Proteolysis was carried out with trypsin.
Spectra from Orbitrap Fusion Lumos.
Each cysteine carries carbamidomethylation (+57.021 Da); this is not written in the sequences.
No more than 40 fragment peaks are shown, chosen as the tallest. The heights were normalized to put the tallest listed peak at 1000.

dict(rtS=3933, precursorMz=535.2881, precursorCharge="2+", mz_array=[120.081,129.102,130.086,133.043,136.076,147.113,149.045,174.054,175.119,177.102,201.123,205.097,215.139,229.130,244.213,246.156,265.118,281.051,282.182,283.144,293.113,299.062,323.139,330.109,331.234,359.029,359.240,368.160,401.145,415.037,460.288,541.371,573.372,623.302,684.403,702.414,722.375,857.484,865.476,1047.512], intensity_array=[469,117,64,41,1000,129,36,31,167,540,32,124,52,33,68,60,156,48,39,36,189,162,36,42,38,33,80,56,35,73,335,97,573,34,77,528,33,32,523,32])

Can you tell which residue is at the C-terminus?
Residue: arginine (R).

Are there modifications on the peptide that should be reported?
No modifications to list.

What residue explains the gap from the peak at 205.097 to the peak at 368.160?
Difference 163.063, in line with tyrosine (Y) (residue mass 163.063).

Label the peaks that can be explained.
175.119 = y1, 246.156 = y2, 359.240 = y3, 460.288 = y4, 573.372 = y5, 702.414 = y6, 865.476 = y7, 205.097 = b2, 368.160 = b3, 229.130 = y2-NH3, 684.403 = y6-H2O, 177.102 = a2, 215.139 = int(LT), 265.118 = int(YE-CO), 293.113 = int(YE), 120.081 = Imm-F, 136.076 = Imm-Y

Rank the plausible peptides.
GFYELTLAR, almost certain

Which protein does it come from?
leucine--tRNA ligase (EHI_161970, C4M6P0), residues 831 to 839.

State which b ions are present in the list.
b2 and b3.

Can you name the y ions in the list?
y1, y2, y3, y4, y5, y6 and y7.